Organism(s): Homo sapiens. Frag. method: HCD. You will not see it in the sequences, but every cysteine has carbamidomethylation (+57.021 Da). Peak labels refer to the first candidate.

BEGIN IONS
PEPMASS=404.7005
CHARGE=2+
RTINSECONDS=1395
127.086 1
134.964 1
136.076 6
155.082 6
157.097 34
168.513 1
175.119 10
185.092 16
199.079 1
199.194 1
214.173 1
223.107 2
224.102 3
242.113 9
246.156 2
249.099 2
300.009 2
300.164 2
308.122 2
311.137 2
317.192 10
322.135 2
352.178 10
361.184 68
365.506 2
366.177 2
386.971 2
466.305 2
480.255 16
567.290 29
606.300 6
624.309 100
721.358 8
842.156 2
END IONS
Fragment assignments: 175.119 y1+; 246.156 y2+; 317.192 y3+; 480.255 y4+; 567.290 y5+; 624.309 y6+; 721.358 y7+; 361.184 y7++; 185.092 b2+; 242.113 b3+; 300.164 y3-NH3+; 606.300 y6-H2O+; 352.178 y7-H2O++; 224.102 b3-H2O+; 311.137 b4-H2O+; 157.097 a2+; 127.086 internal PG-CO; 155.082 internal PG; 308.122 internal GSY; 136.076 Y immonium
Sequence: SPGSYAAR
Confidence: 99%
Theoretical neutral mass: 807.3875 Da | Mass error: -1.3 ppm | Explained intensity: 94% | Bond coverage: 7 of 7 | Protein match: Glutaminyl-peptide cyclotransferase (QPCT, Q16769) | Position in protein: 81-88 | Taxon: Homo sapiens